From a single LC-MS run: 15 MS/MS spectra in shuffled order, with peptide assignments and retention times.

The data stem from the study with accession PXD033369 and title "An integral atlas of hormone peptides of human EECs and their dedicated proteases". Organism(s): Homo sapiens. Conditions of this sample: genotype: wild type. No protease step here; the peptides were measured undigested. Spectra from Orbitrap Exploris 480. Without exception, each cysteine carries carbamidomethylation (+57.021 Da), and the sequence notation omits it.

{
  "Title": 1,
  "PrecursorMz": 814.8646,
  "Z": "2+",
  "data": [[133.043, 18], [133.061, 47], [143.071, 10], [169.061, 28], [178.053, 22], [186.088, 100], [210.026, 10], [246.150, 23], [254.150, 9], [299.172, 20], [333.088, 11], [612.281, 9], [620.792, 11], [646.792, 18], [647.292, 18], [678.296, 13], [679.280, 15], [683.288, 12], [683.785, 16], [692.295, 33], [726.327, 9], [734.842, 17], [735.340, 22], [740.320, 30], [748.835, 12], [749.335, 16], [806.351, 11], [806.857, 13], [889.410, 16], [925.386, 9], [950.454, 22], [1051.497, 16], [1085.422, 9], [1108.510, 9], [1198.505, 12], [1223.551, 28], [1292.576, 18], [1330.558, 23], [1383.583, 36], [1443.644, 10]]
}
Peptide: GQLGSCHPLTGDCIN
Confidence in the match: 99%
Marked peaks: y1 = 133.061; y2 = 246.150; y6 = 679.280; y8 = 889.410; y12 = 1330.558; y13 = 1443.644; b2 = 186.088; b3 = 299.172; b7 = 740.320; b9 = 950.454; b10 = 1051.497; b11 = 1108.510; b12 = 1223.551; b12++ = 612.281; b13 = 1383.583; b13++ = 692.295; b14++ = 748.835; b2-NH3 = 169.061; b13-H2O++ = 683.288; b13-NH3++ = 683.785; precursor-NH3++ = 806.351; GDC internal = 333.088; immonium C(cam) = 133.043; b14++ M+1 = 749.335; precursor-NH3++ M+1 = 806.857
Elution time: 36.3 minutes

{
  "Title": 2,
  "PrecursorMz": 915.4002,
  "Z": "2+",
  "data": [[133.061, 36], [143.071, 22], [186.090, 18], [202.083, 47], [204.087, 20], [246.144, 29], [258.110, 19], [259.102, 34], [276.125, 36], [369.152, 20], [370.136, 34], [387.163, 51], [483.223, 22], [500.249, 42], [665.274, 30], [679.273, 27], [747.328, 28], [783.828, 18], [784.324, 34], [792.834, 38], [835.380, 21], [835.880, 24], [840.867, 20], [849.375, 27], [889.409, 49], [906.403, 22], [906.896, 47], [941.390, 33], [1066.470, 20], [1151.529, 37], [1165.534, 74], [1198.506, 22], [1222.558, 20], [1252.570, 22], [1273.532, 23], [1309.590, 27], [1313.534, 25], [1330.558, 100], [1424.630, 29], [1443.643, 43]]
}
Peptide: SNGQLGSCHPLTGDCIN
Confidence in the match: 99%
Marked peaks: y1 = 133.061; y2 = 246.144; y6 = 679.273; y8 = 889.409; y11 = 1273.532; y12 = 1330.558; y13 = 1443.643; b2 = 202.083; b3 = 259.102; b4 = 387.163; b5 = 500.249; b9 = 941.390; b11 = 1151.529; b12 = 1252.570; b13 = 1309.590; b14 = 1424.630; b15++ = 792.834; b16++ = 849.375; y12-NH3 = 1313.534; b4-H2O = 369.152; b4-NH3 = 370.136; b5-NH3 = 483.223; b15-H2O++ = 783.828; b15-NH3++ = 784.324; b16-NH3++ = 840.867; precursor-H2O++ = 906.403; precursor-NH3++ = 906.896
Elution time: 36.2 minutes

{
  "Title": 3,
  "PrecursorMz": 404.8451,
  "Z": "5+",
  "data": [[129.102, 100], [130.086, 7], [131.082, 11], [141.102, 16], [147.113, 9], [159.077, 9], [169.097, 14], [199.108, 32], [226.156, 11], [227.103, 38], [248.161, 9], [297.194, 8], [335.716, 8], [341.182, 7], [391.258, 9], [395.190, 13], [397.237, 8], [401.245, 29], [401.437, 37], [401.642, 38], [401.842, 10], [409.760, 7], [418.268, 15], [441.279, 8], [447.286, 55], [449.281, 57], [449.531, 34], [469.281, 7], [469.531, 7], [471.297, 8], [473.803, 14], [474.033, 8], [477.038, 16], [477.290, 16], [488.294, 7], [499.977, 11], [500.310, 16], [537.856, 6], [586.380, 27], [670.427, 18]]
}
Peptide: PEPAKSAPAPKKGSKKAVTK
Confidence in the match: 99%
Marked peaks: y1 = 147.113; y2 = 248.161; y4 = 418.268; y8++ = 409.760; y9++ = 473.803; y10++ = 537.856; y11++ = 586.380; y11+++ = 391.258; y13++ = 670.427; y13+++ = 447.286; y15+++ = 499.977; b2 = 227.103; b4 = 395.190; b7++ = 341.182; y1-H2O = 129.102; y1-NH3 = 130.086; a2 = 199.108; precursor-H2O^5 = 401.245; precursor-NH3^5 = 401.437; SA-CO internal = 131.082; PA-CO internal = 141.102; SA internal = 159.077; PA internal = 169.097; PK internal = 226.156; PAK internal = 297.194; precursor-NH3^5 M+1 = 401.642; precursor-NH3^5 M+2 = 401.842; y15+++ M+1 = 500.310
Elution time: 11.4 minutes

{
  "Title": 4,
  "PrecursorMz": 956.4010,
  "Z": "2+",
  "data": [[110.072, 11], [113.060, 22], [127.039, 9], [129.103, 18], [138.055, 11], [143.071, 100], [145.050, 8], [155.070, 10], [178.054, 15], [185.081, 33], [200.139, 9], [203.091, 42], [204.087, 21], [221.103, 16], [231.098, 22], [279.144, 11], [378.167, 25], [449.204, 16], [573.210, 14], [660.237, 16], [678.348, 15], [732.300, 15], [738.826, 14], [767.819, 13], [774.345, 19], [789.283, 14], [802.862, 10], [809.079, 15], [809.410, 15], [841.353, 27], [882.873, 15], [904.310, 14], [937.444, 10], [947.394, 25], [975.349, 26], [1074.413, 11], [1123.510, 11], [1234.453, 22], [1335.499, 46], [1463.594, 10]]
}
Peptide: TEFAKTCVADESHAGCE
Confidence in the match: 99%
Marked peaks: y5 = 573.210; y6 = 660.237; y7 = 789.283; y8 = 904.310; y9 = 975.349; y10 = 1074.413; y11 = 1234.453; y12 = 1335.499; y13 = 1463.594; y13++ = 732.300; y14++ = 767.819; y15++ = 841.353; b2 = 231.098; b3 = 378.167; b4 = 449.204; b6 = 678.348; b8 = 937.444; b10 = 1123.510; b13++ = 738.826; b14++ = 774.345; b15++ = 802.862; b16++ = 882.873; precursor-H2O++ = 947.394; AK internal = 200.139; immonium H = 110.072
Elution time: 31.4 minutes

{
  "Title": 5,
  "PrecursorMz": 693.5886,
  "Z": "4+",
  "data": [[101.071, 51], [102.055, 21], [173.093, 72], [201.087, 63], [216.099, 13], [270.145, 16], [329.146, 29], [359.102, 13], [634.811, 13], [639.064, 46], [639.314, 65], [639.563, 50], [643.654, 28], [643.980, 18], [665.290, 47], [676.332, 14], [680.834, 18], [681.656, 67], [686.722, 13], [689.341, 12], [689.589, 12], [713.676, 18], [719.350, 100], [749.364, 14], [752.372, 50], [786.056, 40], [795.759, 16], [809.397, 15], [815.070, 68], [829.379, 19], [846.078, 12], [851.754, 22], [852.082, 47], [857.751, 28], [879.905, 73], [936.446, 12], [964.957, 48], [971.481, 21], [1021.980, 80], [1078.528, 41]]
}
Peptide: AEQSTVINGITCHCINGRLSCPQR
Confidence in the match: 99%
Marked peaks: y11++ = 680.834; y12++ = 749.364; y13++ = 829.379; y14++ = 879.905; y15++ = 936.446; y16++ = 964.957; y17++ = 1021.980; y17+++ = 681.656; y18++ = 1078.528; y18+++ = 719.350; y19+++ = 752.372; y20+++ = 786.056; y21+++ = 815.070; y22+++ = 857.751; b2 = 201.087; b3 = 329.146; a2 = 173.093; QS internal = 216.099; immonium Q = 101.071; immonium E = 102.055
Elution time: 45.3 minutes

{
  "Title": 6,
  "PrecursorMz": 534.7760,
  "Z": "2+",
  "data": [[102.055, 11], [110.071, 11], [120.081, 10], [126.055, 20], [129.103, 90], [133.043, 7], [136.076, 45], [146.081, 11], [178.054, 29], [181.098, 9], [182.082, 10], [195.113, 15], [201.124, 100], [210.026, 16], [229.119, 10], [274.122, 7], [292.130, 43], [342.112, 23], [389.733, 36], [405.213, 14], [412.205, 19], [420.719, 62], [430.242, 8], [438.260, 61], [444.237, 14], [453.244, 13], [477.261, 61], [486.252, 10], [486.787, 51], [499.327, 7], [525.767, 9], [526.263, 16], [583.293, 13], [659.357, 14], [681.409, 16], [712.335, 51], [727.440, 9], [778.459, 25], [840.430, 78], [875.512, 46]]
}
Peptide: DIKEKLCY
Confidence in the match: 99%
Marked peaks: y1 = 182.082; y2 = 342.112; y4 = 583.293; y5 = 712.335; y6 = 840.430; y6++ = 420.719; y7++ = 477.261; b2 = 229.119; b6 = 727.440; b7++ = 444.237; y6-NH3++ = 412.205; a2 = 201.124; precursor-H2O++ = 525.767; precursor-NH3++ = 526.263; LC internal = 274.122; IKEK internal = 499.327; immonium E = 102.055; immonium C(cam) = 133.043; immonium Y = 136.076
Elution time: 32.4 minutes

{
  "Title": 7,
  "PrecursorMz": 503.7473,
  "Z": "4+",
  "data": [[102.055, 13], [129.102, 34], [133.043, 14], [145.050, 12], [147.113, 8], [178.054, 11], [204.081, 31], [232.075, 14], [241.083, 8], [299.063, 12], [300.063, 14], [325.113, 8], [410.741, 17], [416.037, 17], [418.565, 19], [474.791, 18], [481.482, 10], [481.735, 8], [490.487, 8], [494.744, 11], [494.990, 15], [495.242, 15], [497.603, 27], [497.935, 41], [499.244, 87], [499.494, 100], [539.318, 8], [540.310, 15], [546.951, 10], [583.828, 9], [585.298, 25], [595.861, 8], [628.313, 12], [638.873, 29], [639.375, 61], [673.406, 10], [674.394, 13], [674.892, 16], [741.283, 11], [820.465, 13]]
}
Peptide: EEDNRDSSMKLSFRARA
Confidence in the match: 99%
Marked peaks: y7++ = 410.741; y8++ = 474.791; y9++ = 540.310; y10++ = 583.828; y11+++ = 418.565; y14+++ = 546.951; y15+++ = 585.298; y16+++ = 628.313; b2-H2O = 241.083; b6-H2O = 741.283; a1 = 102.055; precursor-H2O++++ = 499.244; precursor-NH3++++ = 499.494
Elution time: 29.6 minutes

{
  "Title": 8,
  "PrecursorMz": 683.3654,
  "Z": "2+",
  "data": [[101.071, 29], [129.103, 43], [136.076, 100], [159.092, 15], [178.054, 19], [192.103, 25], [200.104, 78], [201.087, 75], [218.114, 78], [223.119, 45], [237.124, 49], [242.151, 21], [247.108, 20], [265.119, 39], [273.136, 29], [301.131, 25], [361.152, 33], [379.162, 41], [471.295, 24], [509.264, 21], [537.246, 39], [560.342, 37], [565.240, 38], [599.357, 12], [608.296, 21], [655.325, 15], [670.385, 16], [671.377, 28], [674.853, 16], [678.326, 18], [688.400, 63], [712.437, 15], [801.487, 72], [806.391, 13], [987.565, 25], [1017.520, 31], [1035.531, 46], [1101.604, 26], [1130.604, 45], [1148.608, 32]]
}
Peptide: YTNWIQKTIQA
Confidence in the match: 99%
Marked peaks: y2 = 218.114; y5 = 560.342; y6 = 688.400; y7 = 801.487; y8 = 987.565; y9 = 1101.604; b2 = 265.119; b3 = 379.162; b4 = 565.240; b5 = 678.326; b6 = 806.391; b8 = 1035.531; b9 = 1148.608; y2-H2O = 200.104; y2-NH3 = 201.087; y6-H2O = 670.385; y6-NH3 = 671.377; b2-H2O = 247.108; b3-H2O = 361.152; b8-H2O = 1017.520; b8-H2O++ = 509.264; b9-H2O = 1130.604; a2 = 237.124; a4 = 537.246; precursor-NH3++ = 674.853; IQ internal = 242.151; NW-CO internal = 273.136; NW internal = 301.131; IQKT internal = 471.295; immonium Q = 101.071; immonium Y = 136.076; immonium W = 159.092
Elution time: 64.9 minutes

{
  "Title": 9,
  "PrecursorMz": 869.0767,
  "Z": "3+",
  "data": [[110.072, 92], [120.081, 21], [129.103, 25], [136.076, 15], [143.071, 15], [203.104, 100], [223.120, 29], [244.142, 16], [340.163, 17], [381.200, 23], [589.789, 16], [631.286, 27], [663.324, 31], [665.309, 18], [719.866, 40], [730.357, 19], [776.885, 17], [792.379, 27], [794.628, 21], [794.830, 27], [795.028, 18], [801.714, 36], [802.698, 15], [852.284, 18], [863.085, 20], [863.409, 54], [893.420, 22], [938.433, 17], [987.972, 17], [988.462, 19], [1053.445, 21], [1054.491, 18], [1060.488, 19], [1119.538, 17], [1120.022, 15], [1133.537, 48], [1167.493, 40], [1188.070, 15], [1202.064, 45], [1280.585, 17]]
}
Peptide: SRHPAENGKSNFLNCYVSGFHPS
Confidence in the match: 99%
Marked peaks: y2 = 203.104; y3 = 340.163; y6 = 631.286; y7 = 730.357; y8 = 893.420; y9 = 1053.445; y10 = 1167.493; y11 = 1280.585; b2 = 244.142; b3 = 381.200; b7 = 792.379; b11++ = 589.789; b12++ = 663.324; b13++ = 719.866; b14++ = 776.885; b16++ = 938.433; b17++ = 987.972; b20++ = 1133.537; b21++ = 1202.064; immonium H = 110.072; immonium F = 120.081; immonium Y = 136.076
Elution time: 53.8 minutes

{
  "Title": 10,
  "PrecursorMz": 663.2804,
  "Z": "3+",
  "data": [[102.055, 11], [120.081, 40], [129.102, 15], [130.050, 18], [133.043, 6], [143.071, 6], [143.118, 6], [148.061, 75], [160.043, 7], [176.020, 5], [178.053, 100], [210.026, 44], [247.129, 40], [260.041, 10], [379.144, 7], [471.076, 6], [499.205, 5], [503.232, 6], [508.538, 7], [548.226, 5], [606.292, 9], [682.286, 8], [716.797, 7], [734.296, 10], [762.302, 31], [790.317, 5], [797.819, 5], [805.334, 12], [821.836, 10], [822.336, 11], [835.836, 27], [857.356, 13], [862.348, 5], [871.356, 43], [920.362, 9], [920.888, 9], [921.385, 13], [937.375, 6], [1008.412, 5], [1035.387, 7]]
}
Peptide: VDKCCAADDKEACFAVE
Confidence in the match: 99%
Marked peaks: y1 = 148.061; y2 = 247.129; b4 = 503.232; b6 = 734.296; b7 = 805.334; b8 = 920.362; b9 = 1035.387; b12++ = 682.286; b13++ = 762.302; b14++ = 835.836; b15++ = 871.356; b16++ = 920.888; y1-H2O = 130.050; b15-H2O++ = 862.348; ACF internal = 379.144; immonium E = 102.055; immonium F = 120.081; immonium C(cam) = 133.043; b16++ M+1 = 921.385
Elution time: 31.6 minutes

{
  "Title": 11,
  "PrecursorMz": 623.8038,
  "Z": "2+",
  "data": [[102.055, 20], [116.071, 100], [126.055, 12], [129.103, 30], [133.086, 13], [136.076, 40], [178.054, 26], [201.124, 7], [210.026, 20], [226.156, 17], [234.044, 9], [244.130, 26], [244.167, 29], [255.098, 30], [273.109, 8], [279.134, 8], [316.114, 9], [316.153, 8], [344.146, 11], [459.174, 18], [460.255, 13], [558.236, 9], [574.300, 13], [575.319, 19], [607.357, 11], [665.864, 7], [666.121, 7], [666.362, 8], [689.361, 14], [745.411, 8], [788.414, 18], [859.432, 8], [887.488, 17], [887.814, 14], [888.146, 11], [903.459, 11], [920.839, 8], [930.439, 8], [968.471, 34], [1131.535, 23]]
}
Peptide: (ac)-TEADVNPKAYP
Confidence in the match: 99%
Marked peaks: y1 = 116.071; y2 = 279.134; y5 = 575.319; y6 = 689.361; y8 = 903.459; b2 = 273.109; b3 = 344.146; b4 = 459.174; b5 = 558.236; b9 = 968.471; b10 = 1131.535; y4-H2O = 460.255; b2-H2O = 255.098; a3 = 316.153; PK internal = 226.156; EAD internal = 316.114; immonium E = 102.055; immonium Y = 136.076
Elution time: 38.3 minutes

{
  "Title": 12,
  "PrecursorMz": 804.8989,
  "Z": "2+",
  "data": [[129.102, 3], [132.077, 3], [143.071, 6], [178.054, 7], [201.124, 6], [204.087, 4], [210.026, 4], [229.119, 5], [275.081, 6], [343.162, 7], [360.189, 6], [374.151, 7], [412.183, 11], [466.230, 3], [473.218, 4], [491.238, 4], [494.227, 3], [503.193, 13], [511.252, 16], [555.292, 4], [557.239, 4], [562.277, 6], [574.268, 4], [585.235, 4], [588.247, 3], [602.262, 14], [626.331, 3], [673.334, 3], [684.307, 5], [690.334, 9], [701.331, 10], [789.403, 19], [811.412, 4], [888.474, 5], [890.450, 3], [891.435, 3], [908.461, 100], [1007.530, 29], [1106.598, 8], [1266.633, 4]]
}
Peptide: DLNCVVPGQAHAQVT
Confidence in the match: 99%
Marked peaks: y5 = 555.292; y6 = 626.331; y8 = 811.412; y9 = 908.461; y10 = 1007.530; y11 = 1106.598; y12 = 1266.633; b2 = 229.119; b3 = 343.162; b4 = 503.193; b5 = 602.262; b6 = 701.331; y9-H2O = 890.450; y9-NH3 = 891.435; b5-NH3 = 585.235; b6-NH3 = 684.307; a2 = 201.124; a5 = 574.268; a6 = 673.334; NC internal = 275.081; NCV internal = 374.151; NCVV internal = 473.218; PGQAH internal = 491.238; PGQAHA internal = 562.277
Elution time: 40.0 minutes

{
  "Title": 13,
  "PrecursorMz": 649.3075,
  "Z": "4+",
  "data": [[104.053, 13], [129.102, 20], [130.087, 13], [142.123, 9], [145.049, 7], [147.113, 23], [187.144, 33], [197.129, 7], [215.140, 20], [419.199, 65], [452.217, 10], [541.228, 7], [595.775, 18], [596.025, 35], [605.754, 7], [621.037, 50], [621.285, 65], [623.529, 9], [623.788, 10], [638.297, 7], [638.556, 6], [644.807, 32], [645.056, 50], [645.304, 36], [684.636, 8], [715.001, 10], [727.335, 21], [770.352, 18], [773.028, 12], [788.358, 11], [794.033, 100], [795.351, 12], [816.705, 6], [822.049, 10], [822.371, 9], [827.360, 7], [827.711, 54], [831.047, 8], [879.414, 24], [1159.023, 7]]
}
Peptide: LTAEKRLEGQEEEEDNRDSSMK
Confidence in the match: 99%
Marked peaks: y1 = 147.113; y4 = 452.217; y7++ = 419.199; y9++ = 541.228; y10++ = 605.754; y17+++ = 684.636; y18+++ = 727.335; y19+++ = 770.352; y20+++ = 794.033; y20++++ = 595.775; y21+++ = 827.711; y21++++ = 621.037; b2 = 215.140; b15++ = 879.414; b18+++ = 715.001; b20++ = 1159.023; b20+++ = 773.028; b21+++ = 816.705; y1-H2O = 129.102; y1-NH3 = 130.087; b2-H2O = 197.129; a2 = 187.144; precursor-H2O++++ = 644.807; precursor-NH3++++ = 645.056; immonium M = 104.053; y20++++ M+1 = 596.025; y21++++ M+1 = 621.285; precursor-NH3++++ M+1 = 645.304
Elution time: 17.1 minutes

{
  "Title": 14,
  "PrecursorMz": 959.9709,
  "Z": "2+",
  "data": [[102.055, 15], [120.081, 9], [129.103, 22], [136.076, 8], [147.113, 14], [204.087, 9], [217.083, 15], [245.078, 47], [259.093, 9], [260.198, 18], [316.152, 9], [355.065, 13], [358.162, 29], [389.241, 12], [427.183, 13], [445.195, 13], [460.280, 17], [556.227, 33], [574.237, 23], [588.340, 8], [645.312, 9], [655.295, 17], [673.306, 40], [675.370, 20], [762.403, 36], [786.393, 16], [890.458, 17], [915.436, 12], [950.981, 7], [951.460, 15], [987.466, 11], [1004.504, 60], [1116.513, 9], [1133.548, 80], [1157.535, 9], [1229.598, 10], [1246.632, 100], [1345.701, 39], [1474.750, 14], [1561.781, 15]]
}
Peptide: DELSEVLENQSSQAELK
Confidence in the match: 99%
Marked peaks: y1 = 147.113; y2 = 260.198; y3 = 389.241; y4 = 460.280; y5 = 588.340; y6 = 675.370; y7 = 762.403; y8 = 890.458; y9 = 1004.504; y10 = 1133.548; y11 = 1246.632; y12 = 1345.701; y13 = 1474.750; y14 = 1561.781; b2 = 245.078; b3 = 358.162; b4 = 445.195; b5 = 574.237; b6 = 673.306; b7 = 786.393; b8 = 915.436; b10 = 1157.535; y1-H2O = 129.103; y10-NH3 = 1116.513; y11-NH3 = 1229.598; b4-H2O = 427.183; b5-H2O = 556.227; b6-H2O = 655.295; a2 = 217.083; a6 = 645.312; precursor-NH3++ = 951.460; SEV internal = 316.152; immonium E = 102.055
Elution time: 63.0 minutes

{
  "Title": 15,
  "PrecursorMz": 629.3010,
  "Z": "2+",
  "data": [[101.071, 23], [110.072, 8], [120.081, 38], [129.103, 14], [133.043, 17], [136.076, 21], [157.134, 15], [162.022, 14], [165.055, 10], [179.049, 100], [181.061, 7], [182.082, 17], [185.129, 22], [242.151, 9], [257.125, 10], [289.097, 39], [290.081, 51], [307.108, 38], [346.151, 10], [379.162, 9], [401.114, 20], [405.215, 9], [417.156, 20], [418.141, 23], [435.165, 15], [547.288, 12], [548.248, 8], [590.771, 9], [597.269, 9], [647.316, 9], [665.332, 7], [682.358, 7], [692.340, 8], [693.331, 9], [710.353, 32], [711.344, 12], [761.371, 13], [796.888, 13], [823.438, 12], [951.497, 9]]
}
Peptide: IAFSQYLQQC
Confidence in the match: 99%
Marked peaks: y1 = 179.049; y2 = 307.108; y3 = 435.165; y4 = 548.248; b2 = 185.129; b5 = 547.288; b6 = 710.353; b7 = 823.438; b8 = 951.497; y2-H2O = 289.097; y2-NH3 = 290.081; y3-H2O = 417.156; y3-NH3 = 418.141; b6-H2O = 692.340; b6-NH3 = 693.331; a2 = 157.134; a6 = 682.358; LQ internal = 242.151; QQ internal = 257.125; SQY internal = 379.162; QYL internal = 405.215; immonium Q = 101.071; immonium F = 120.081; immonium C(cam) = 133.043; immonium Y = 136.076
Elution time: 66.3 minutes